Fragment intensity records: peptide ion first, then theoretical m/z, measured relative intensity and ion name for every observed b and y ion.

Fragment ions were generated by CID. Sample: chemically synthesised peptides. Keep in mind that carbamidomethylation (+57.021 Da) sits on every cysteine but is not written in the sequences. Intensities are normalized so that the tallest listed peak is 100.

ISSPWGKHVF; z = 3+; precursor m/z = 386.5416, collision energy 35
166.086 (I=8) y(1)
201.123 (I=13) b(2)
265.155 (I=4) y(2)
288.155 (I=2) b(3)
294.169 (I=1) y(5)²⁺
378.706 (I=1) b(7)²⁺
387.208 (I=1) y(6)²⁺
402.214 (I=1) y(3)
435.735 (I=13) y(7)²⁺
447.235 (I=4) b(8)²⁺
479.251 (I=95) y(8)²⁺
496.769 (I=17) b(9)²⁺
522.767 (I=100) y(9)²⁺
530.309 (I=2) y(4)
571.287 (I=1) b(5)
587.330 (I=1) y(5)
628.309 (I=1) b(6)
756.404 (I=1) b(7)
773.409 (I=1) y(6)
870.462 (I=1) y(7)
893.463 (I=1) b(8)

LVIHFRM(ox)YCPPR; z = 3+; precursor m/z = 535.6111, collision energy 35
175.119 (I=2) y(1)
185.116 (I=12) y(3)²⁺
213.160 (I=12) b(2)
232.155 (I=1) b(4)²⁺
265.131 (I=1) y(4)²⁺
272.172 (I=1) y(2)
326.244 (I=2) b(3)
346.663 (I=1) y(5)²⁺
369.224 (I=6) y(3)
383.740 (I=2) b(6)²⁺
420.181 (I=1) y(6)²⁺
457.257 (I=4) b(7)²⁺
463.303 (I=6) b(4)
498.231 (I=20) y(7)²⁺
529.255 (I=9) y(4)
571.765 (I=23) y(8)²⁺
610.371 (I=4) b(5)
618.804 (I=7) b(9)²⁺
640.295 (I=54) y(9)²⁺
667.331 (I=1) b(10)²⁺
692.318 (I=2) y(5)
696.837 (I=100) y(10)²⁺
746.371 (I=7) y(11)²⁺
766.472 (I=2) b(6)
839.354 (I=1) y(6)
913.508 (I=1) b(7)
995.455 (I=1) y(7)
1236.602 (I=1) b(9)

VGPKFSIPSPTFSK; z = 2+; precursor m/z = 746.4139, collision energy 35
234.145 (I=3) y(2)
254.150 (I=1) b(3)
365.218 (I=2) b(7)²⁺
381.213 (I=6) y(3)
382.203 (I=8) y(7)²⁺
382.245 (I=8) b(4)
413.745 (I=1) b(8)²⁺
438.745 (I=1) y(8)²⁺
457.261 (I=1) b(9)²⁺
482.261 (I=3) y(4)
529.313 (I=13) b(5)
556.311 (I=2) b(11)²⁺
579.314 (I=25) y(5)
616.345 (I=8) b(6)
619.843 (I=4) y(11)²⁺
629.845 (I=1) b(12)²⁺
666.346 (I=7) y(6)
668.369 (I=42) y(12)²⁺
673.361 (I=2) b(13)²⁺
696.880 (I=17) y(13)²⁺
729.429 (I=66) b(7)
763.398 (I=100) y(7)
826.482 (I=2) b(8)
876.483 (I=18) y(8)
913.514 (I=15) b(9)
963.515 (I=60) y(9)
1010.567 (I=1) b(10)
1110.583 (I=53) y(10)
1111.615 (I=34) b(11)
1238.678 (I=4) y(11)
1258.683 (I=8) b(12)
1335.731 (I=1) y(12)
1345.715 (I=5) b(13)
1392.752 (I=1) y(13)

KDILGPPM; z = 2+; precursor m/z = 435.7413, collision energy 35
150.058 (I=2) y(1)
244.129 (I=5) b(2)
247.111 (I=19) y(2)
264.163 (I=1) b(5)²⁺
312.689 (I=7) b(6)²⁺
344.164 (I=30) y(3)
357.213 (I=35) b(3)
361.216 (I=20) b(7)²⁺
401.185 (I=97) y(4)
470.297 (I=100) b(4)
514.269 (I=26) y(5)
527.319 (I=25) b(5)
624.372 (I=21) b(6)
627.353 (I=3) y(6)
721.424 (I=2) b(7)
742.380 (I=1) y(7)

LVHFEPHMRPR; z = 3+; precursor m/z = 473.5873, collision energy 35
175.119 (I=2) y(1)
213.160 (I=4) b(2)
249.147 (I=1) b(4)²⁺
272.172 (I=1) y(2)
280.160 (I=1) y(4)²⁺
348.690 (I=2) y(5)²⁺
350.219 (I=17) b(3)
362.195 (I=1) b(6)²⁺
397.216 (I=55) y(6)²⁺
428.273 (I=1) y(3)
430.724 (I=2) b(7)²⁺
496.245 (I=1) b(8)²⁺
497.287 (I=2) b(4)
535.272 (I=60) y(8)²⁺
559.313 (I=2) y(4)
574.295 (I=1) b(9)²⁺
603.801 (I=100) y(9)²⁺
622.821 (I=1) b(10)²⁺
626.330 (I=10) b(5)
653.335 (I=4) y(10)²⁺
696.372 (I=1) y(5)
723.382 (I=1) b(6)
793.425 (I=1) y(6)
860.441 (I=1) b(7)
922.468 (I=1) y(7)
991.482 (I=1) b(8)
1147.583 (I=1) b(9)

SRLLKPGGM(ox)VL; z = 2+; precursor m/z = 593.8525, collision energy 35
231.170 (I=2) y(2)
244.140 (I=14) b(2)
348.232 (I=1) b(6)²⁺
357.224 (I=8) b(3)
359.202 (I=16) y(7)²⁺
378.206 (I=2) y(3)
405.253 (I=4) b(8)²⁺
435.227 (I=3) y(4)
470.309 (I=62) b(4)
472.286 (I=6) y(9)²⁺
478.771 (I=18) b(9)²⁺
492.249 (I=3) y(5)
528.305 (I=100) b(10)²⁺
550.336 (I=2) y(10)²⁺
589.301 (I=2) y(6)
598.404 (I=62) b(5)
695.456 (I=2) b(6)
717.396 (I=13) y(7)
752.478 (I=5) b(7)
809.499 (I=5) b(8)
830.480 (I=4) y(8)
943.565 (I=10) y(9)
956.535 (I=2) b(9)
1055.603 (I=1) b(10)

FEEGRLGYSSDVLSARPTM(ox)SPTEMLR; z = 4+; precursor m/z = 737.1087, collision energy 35
277.118 (I=5) b(2)
288.203 (I=1) y(2)
310.145 (I=1) b(5)²⁺
325.171 (I=1) y(5)²⁺
373.697 (I=2) y(6)²⁺
395.198 (I=1) b(7)²⁺
406.161 (I=3) b(3)
417.213 (I=1) y(7)²⁺
419.243 (I=1) y(3)
445.557 (I=1) y(11)³⁺
463.182 (I=2) b(4)
469.236 (I=1) y(12)³⁺
476.730 (I=2) b(8)²⁺
498.246 (I=1) y(13)³⁺
520.246 (I=4) b(9)²⁺
535.941 (I=3) y(14)³⁺
541.254 (I=1) y(9)²⁺
548.286 (I=2) y(4)
563.762 (I=2) b(10)²⁺
568.964 (I=2) y(15)³⁺
589.781 (I=5) y(10)²⁺
607.306 (I=2) y(16)³⁺
619.283 (I=3) b(5)
621.275 (I=16) b(11)²⁺
636.317 (I=3) y(17)³⁺
649.334 (I=2) y(5)
665.328 (I=4) y(18)³⁺
667.831 (I=6) y(11)²⁺
670.810 (I=24) b(12)²⁺
703.350 (I=32) y(12)²⁺
727.352 (I=28) b(13)²⁺
732.367 (I=1) b(6)
746.866 (I=75) y(13)²⁺
766.367 (I=1) b(21)³⁺
770.868 (I=13) b(14)²⁺
776.384 (I=4) y(21)³⁺
789.389 (I=2) b(7)
800.050 (I=1) b(22)³⁺
803.408 (I=100) y(14)²⁺
806.386 (I=3) b(15)²⁺
828.418 (I=2) y(22)³⁺
833.419 (I=3) y(7)
847.425 (I=11) y(23)³⁺
852.942 (I=21) y(15)²⁺
884.437 (I=7) b(16)²⁺
886.744 (I=2) b(24)³⁺
890.439 (I=55) y(24)³⁺
910.456 (I=15) y(16)²⁺
924.439 (I=1) b(25)³⁺
933.453 (I=9) y(25)³⁺
952.452 (I=5) b(8)
953.972 (I=6) y(17)²⁺
980.454 (I=1) y(8)
983.487 (I=2) b(18)²⁺
997.488 (I=7) y(18)²⁺
1039.484 (I=2) b(9)
1079.019 (I=1) y(19)²⁺
1081.502 (I=1) y(9)
1100.521 (I=3) b(20)²⁺
1107.530 (I=1) y(20)²⁺
1126.516 (I=1) b(10)
1178.554 (I=2) y(10)
1199.571 (I=1) b(22)²⁺
1241.543 (I=4) b(11)
1242.123 (I=3) y(22)²⁺
1270.633 (I=1) y(23)²⁺
1329.612 (I=1) b(24)²⁺
1334.656 (I=1) y(11)
1340.612 (I=3) b(12)
1453.696 (I=1) b(13)

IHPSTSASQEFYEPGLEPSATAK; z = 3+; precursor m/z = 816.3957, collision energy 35
239.137 (I=1) y(5)²⁺
251.150 (I=1) b(2)
312.161 (I=1) b(6)²⁺
319.198 (I=2) y(3)
347.680 (I=1) b(7)²⁺
348.203 (I=1) b(3)
352.185 (I=1) y(7)²⁺
390.235 (I=1) y(4)
391.196 (I=1) b(8)²⁺
435.235 (I=1) b(4)
437.237 (I=1) y(9)²⁺
455.225 (I=2) b(9)²⁺
485.764 (I=48) y(10)²⁺
519.746 (I=3) b(10)²⁺
550.285 (I=5) y(11)²⁺
574.320 (I=29) y(6)
593.280 (I=7) b(11)²⁺
623.315 (I=3) b(6)
631.817 (I=2) y(12)²⁺
674.812 (I=13) b(12)²⁺
694.352 (I=5) b(7)
703.362 (I=16) y(7)
705.351 (I=3) y(13)²⁺
739.333 (I=77) b(13)²⁺
781.384 (I=9) b(8)
787.860 (I=22) b(14)²⁺
833.902 (I=1) y(15)²⁺
872.912 (I=12) b(16)²⁺
873.468 (I=15) y(9)
877.418 (I=3) y(16)²⁺
909.442 (I=2) b(9)
937.434 (I=26) b(17)²⁺
956.452 (I=1) y(18)²⁺
970.520 (I=100) y(10)
985.960 (I=2) b(18)²⁺
1006.976 (I=1) y(19)²⁺
1029.476 (I=2) b(19)²⁺
1038.485 (I=7) b(10)
1050.492 (I=1) y(20)²⁺
1064.995 (I=6) b(20)²⁺
1099.563 (I=14) y(11)
1115.519 (I=4) b(21)²⁺
1151.037 (I=3) b(22)²⁺
1167.548 (I=2) y(22)²⁺
1185.553 (I=9) b(11)
1262.626 (I=8) y(12)
1348.617 (I=6) b(12)
1409.695 (I=1) y(13)
1477.659 (I=23) b(13)
1538.737 (I=1) y(14)